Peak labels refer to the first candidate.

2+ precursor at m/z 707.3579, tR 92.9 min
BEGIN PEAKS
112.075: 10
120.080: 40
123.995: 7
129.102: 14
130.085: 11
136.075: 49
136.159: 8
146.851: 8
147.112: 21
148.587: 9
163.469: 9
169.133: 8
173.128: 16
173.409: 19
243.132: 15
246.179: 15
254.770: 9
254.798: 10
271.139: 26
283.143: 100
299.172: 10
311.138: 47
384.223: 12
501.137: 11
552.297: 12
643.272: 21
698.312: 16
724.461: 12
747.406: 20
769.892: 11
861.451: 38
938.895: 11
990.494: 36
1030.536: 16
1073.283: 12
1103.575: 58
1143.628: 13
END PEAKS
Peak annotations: imm. F (120.080), y1-H2O (129.102), y1-NH3 (130.085), imm. Y (136.075), y1 (147.112), int. LE (243.132), y2 (246.179), a2 (283.143), b2 (311.138), y9^2 (552.297), y6 (747.406), y7 (861.451), y8 (990.494), y9 (1103.575)
Leading candidate: FYLENLEQMVK
Assignment confidence: confident, 99%
Mods: none; Theoretical neutral mass: 1412.7010 Da; Error: +0.2 ppm; Share of listed intensity explained: 62%; Bonds covered: 6 of 10; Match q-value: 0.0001; Species: Homo sapiens; Measured neutral mass: 1412.701 Da

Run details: organism=Homo sapiens. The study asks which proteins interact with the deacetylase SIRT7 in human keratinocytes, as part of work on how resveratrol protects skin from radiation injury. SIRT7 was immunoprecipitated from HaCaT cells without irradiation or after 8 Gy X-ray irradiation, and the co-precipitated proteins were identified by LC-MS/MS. The sample: strain: HaCaT; material: keratinocyte cell lysate; medium: DMEM with 10% fetal bovine serum. Protease: trypsin. The measurements used Orbitrap Fusion as the mass spectrometer and HCD for fragmentation.